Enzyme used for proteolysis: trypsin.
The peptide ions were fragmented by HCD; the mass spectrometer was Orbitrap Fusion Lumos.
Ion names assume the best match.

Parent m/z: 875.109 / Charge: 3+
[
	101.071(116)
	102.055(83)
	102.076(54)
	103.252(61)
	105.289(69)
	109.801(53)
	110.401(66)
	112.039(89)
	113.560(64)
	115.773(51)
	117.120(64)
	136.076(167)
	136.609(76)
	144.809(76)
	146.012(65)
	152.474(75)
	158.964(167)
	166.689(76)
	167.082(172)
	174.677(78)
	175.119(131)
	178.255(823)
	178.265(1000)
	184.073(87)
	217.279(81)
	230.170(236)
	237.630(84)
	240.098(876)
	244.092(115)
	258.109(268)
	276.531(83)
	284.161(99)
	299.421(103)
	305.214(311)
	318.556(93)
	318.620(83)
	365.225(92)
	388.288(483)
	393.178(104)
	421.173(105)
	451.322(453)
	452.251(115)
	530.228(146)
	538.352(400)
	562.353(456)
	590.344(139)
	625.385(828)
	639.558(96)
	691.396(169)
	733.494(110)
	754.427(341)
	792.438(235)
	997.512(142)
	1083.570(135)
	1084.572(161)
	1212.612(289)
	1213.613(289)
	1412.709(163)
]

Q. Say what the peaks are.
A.
b_2-H2O 240.098
y_3 625.385
y_1 451.322
y_2 538.352
y_4 754.427
cleaved tag 305.214
b_7 1212.612
b_7 iso1 1213.613
b_2 258.109
internal-TEK(tmtpro)E 792.438
internal-EK(tmtpro)E 691.396
immonium Y 136.076
b_6 iso1 1084.572
internal-PSVMD 530.228
y_6 997.512
b_6 1083.570
immonium Q 101.071
b_3 421.173
a_3 393.178
internal-PSV 284.161
a_1 102.055

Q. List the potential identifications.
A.
1. (ac)-SQYTEK(tmtpro)EPSVMDQESSK(tmtpro) | confident, 99%

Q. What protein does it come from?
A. E3 ubiquitin-protein ligase Praja-2 (Pja2, Q80U04), residues 2 to 18.

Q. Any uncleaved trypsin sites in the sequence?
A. n = 1; after K6.